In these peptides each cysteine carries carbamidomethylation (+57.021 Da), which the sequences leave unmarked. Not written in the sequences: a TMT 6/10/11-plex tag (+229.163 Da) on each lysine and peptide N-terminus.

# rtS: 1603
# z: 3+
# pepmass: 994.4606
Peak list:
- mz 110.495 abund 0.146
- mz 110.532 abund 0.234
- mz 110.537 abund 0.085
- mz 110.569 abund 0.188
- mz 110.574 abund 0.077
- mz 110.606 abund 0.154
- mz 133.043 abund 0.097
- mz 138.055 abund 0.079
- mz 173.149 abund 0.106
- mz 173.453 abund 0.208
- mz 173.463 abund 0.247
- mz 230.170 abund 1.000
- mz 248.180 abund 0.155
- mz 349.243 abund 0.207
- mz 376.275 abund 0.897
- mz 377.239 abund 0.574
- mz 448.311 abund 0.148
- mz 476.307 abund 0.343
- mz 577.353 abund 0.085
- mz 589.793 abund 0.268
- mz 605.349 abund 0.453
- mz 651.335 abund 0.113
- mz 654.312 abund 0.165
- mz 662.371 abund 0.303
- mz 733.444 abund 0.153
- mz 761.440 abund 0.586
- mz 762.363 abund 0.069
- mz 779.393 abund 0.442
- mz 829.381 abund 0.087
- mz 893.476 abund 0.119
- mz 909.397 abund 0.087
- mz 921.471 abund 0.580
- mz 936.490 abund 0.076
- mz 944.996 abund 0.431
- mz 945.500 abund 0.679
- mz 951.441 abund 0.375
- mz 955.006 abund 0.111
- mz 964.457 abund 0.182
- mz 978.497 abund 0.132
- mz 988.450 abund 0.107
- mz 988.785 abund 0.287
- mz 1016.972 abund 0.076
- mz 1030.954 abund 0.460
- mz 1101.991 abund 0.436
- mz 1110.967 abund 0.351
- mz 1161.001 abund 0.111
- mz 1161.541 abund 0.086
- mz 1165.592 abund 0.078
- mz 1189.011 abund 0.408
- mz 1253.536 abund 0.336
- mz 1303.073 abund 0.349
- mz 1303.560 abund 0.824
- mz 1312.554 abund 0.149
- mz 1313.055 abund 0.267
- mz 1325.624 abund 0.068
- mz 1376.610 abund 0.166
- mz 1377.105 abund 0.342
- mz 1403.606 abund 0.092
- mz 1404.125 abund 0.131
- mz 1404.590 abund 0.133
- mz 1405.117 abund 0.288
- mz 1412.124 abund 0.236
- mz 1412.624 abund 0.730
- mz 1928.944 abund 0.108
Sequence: FVEGVCPFCGYEEARGDQCDK (near certain)
Mods: only the fixed ones; Formula: C122[13C]8H195N31[15N]2O41S3; Precursor error: +1.3 ppm; Share of listed intensity explained: 63%; Bond coverage: 14 of 20; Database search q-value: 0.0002; Order not shown by the fragments: P7-F8, G10-E12, A14-R15, G16-D17, C19-D20
Matched peaks: 133.043 (immonium C(cam)), 230.170 (tag ion), 349.243 (a1+), 376.275 (y1+), 377.239 (b1+), 448.311 (a2+), 476.307 (b2+), 577.353 (a3+), 589.793 (y8++), 605.349 (b3+), 651.335 (y3+), 654.312 (y9++), 662.371 (b4+), 733.444 (a5+), 761.440 (b5+), 762.363 (y4-NH3+), 779.393 (y4+), 893.476 (a6+), 921.471 (b6+), 951.441 (y6+), 988.450 (prec-H2O+++), 988.785 (prec-NH3+++), 1030.954 (y15++), 1101.991 (b17++), 1110.967 (y16++), 1165.592 (b8+), 1189.011 (y18++), 1253.536 (y19++), 1303.073 (y20++), 1303.560 (b20++), 1325.624 (b9+)

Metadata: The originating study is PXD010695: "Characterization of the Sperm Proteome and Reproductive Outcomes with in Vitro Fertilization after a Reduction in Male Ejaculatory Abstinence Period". The sample material stems from Homo sapiens. Experimental condition: material: sperm from semen; clinical group: normal. Protease: trypsin. The fragmentation method was HCD, and the measurements were made on Orbitrap Fusion.